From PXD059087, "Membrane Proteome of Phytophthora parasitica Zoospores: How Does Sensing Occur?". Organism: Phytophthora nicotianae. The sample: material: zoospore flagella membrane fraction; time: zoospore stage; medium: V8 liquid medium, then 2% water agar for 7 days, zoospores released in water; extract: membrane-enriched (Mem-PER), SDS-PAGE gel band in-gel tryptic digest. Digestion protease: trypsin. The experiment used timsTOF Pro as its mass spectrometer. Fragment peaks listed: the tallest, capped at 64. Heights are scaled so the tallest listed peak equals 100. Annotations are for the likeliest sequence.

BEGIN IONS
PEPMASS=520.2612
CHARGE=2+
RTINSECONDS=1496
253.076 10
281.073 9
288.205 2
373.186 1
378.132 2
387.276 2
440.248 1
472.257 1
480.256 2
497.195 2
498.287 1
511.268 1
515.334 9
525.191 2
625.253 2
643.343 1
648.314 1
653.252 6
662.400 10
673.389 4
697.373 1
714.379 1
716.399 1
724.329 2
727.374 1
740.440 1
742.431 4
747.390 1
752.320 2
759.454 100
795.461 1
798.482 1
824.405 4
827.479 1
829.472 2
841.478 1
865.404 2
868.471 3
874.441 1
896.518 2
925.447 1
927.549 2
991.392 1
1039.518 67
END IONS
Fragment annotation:
m/z 288.21: y(2)+ +LR
m/z 387.28: y(3)+ +V
m/z 515.33: y(4)+ +Q
m/z 662.40: y(5)+ +F
m/z 759.45: y(6)+ +P
m/z 896.52: y(7)+ +H
m/z 281.07: b(2)+ +C(pyrocam)H
m/z 525.19: b(4)+ +PF
m/z 653.25: b(5)+ +Q
m/z 752.32: b(6)+ +V
m/z 865.40: b(7)+ +L
m/z 742.43: y(6)-NH3+
m/z 440.25: y(7)-NH3++
m/z 253.08: a(2)+
m/z 497.20: a(4)+
m/z 625.25: a(5)+
m/z 724.33: a(6)+
m/z 1039.52: precursor+
m/z 373.19: internal-PFQ
m/z 472.26: internal-PFQV
Plausible peptides: {"C(pyrocam)HPFQVLR": "90%"}
Share of listed intensity explained: 86%; Bonds covered: 7 of 7; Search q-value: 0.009; Neutral mass: 1038.508 Da; Order taken from the database: none